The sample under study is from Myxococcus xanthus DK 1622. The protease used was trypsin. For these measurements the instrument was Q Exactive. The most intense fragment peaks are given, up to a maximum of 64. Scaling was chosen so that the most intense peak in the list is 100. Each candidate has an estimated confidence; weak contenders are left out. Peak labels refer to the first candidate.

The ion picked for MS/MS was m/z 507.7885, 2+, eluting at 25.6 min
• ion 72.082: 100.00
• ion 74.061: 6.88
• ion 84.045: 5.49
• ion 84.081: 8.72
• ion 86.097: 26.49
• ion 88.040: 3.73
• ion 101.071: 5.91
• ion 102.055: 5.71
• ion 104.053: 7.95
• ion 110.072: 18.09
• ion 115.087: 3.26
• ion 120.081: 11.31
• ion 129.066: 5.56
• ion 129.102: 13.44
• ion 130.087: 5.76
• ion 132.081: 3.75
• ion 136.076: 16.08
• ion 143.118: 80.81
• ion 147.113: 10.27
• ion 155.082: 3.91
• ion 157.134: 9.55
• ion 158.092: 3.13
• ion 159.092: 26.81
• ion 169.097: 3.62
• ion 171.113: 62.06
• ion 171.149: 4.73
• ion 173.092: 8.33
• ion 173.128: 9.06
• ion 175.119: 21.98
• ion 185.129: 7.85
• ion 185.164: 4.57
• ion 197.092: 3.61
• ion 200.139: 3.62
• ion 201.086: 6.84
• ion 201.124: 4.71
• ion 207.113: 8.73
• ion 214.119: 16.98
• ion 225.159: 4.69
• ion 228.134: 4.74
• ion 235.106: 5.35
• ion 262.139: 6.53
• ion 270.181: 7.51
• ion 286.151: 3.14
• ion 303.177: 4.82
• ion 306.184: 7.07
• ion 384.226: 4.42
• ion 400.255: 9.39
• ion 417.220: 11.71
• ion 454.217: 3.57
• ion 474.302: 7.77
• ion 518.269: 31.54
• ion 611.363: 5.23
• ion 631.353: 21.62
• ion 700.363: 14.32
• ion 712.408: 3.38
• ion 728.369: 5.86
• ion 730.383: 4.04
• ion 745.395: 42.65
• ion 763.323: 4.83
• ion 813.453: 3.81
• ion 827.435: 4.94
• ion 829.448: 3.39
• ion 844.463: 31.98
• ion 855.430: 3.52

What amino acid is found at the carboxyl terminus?
Arginine, symbol R.

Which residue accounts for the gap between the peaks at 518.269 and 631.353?
Measured gap 113.084 versus residue mass 113.084: a match to leucine or isoleucine (L/I).

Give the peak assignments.
72.08 [imm(V)], 74.06 [imm(T)], 84.05 [imm(Q-17)], 86.10 [imm(L/I)], 101.07 [imm(Q)], 143.12 [a2], 158.09 [y1-17], 171.11 [b2], 175.12 [y1], 200.14 [int NL-28], 214.12 [int VN], 228.13 [int NL], 270.18 [b3], 286.15 [y2-17], 303.18 [y2], 384.23 [b4], 417.22 [y3], 518.27 [y4], 631.35 [y5], 728.37 [y6-17], 745.40 [y6], 827.44 [y7-17], 844.46 [y7]

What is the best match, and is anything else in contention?
AVVNLTNQR, 99%

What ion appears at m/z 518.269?
The peak at m/z 518.269 belongs to y4, i.e. the last 4 residues (TNQR), charge 1+.

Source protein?
Uncharacterized protein (MXAN_2087, Q1DAK7), residues 264 to 272.

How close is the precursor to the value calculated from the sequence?
By calculation the m/z is 507.7882, which means an error of +0.6 ppm.